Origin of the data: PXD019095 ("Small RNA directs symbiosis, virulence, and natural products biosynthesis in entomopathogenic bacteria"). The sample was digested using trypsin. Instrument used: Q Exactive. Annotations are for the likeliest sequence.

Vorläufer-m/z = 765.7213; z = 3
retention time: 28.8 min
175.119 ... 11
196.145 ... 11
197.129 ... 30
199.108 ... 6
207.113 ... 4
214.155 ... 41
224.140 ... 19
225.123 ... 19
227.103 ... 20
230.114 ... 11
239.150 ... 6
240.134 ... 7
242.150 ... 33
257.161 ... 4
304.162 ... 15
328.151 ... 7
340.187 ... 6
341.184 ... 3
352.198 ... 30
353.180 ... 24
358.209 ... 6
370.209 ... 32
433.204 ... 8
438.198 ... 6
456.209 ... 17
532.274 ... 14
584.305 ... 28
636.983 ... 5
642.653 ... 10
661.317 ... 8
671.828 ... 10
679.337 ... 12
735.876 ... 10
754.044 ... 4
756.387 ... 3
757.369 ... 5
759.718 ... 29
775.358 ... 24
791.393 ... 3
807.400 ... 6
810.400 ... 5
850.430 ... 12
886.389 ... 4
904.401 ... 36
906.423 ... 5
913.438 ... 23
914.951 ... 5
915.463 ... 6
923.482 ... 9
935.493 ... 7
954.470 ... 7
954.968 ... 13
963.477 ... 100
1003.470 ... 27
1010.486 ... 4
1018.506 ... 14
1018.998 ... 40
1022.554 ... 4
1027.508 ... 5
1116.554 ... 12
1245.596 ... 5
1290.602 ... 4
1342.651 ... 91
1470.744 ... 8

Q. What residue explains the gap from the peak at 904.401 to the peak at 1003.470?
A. A gap of 99.069 fits valine (V), residue mass 99.068.

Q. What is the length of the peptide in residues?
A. Peptide length = 19 residues.

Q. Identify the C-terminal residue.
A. Arginine, R.

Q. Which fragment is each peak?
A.
ion	m/z
y1	175.119
y2	304.162
y3	433.204
y4	532.274
y5	661.317
y6	775.358
y7	904.401
y8	1003.470
y9	1116.554
y10	1245.596
y11	1342.651
y11^2	671.828
y12	1470.744
y12^2	735.876
y14^2	850.430
y15^2	914.951
y16^2	963.477
y16^3	642.653
y17^2	1027.508
b2	242.150
b3	370.209
y7-18	886.389
y13-17^2	791.393
y16-18^2	954.470
y16-17^2	954.968
y17-18^2	1018.506
y17-17^2	1018.998
b2-18	224.140
b2-17	225.123
b3-18	352.198
b3-17	353.180
b6-18	679.337
b7-18	807.400
b8-18	935.493
a2	214.155
p-18^3	759.718
internal-PE-28	199.108
internal-PE	227.103
internal-TQ	230.114
internal-QK	257.161
internal-PET	328.151
internal-PEI	340.187
internal-TQK	358.209
internal-QPET	456.209
internal-PETQK	584.305
y15^2 13C	915.463

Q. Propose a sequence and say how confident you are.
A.
1. QLQPETQKPEIVENEVEER - 99%